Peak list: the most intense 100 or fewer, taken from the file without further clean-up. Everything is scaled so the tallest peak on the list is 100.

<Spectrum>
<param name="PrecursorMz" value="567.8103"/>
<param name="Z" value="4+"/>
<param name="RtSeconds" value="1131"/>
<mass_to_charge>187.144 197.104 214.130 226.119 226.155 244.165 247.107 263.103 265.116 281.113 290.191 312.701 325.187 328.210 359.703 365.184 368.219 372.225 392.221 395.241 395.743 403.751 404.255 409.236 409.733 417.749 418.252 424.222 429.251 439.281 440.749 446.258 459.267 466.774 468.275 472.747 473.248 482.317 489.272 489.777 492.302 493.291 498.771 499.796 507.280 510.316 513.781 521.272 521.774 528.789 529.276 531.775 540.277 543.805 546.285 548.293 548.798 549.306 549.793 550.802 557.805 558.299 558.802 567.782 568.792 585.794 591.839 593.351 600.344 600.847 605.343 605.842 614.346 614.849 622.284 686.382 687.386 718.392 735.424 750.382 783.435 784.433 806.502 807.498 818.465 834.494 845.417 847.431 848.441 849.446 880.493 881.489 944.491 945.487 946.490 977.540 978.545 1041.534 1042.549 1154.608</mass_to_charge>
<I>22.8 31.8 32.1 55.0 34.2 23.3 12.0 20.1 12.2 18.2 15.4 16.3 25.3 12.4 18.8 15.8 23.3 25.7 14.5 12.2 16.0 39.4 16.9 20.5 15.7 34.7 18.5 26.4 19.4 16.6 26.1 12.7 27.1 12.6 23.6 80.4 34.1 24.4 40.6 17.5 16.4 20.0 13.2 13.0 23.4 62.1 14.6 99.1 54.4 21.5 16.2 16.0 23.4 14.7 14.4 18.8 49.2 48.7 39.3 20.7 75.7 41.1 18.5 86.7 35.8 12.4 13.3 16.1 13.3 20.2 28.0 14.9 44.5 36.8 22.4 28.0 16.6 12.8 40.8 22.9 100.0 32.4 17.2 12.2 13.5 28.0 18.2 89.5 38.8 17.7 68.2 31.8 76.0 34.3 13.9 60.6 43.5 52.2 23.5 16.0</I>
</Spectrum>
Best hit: none found

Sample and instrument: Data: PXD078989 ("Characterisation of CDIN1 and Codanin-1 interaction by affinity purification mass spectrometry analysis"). This one is from Homo sapiens. Experimental condition: strain: HUDEP-2. The proteins had been digested by trypsin. Mass spectrometer: Q Exactive. Fragmentation method: HCD.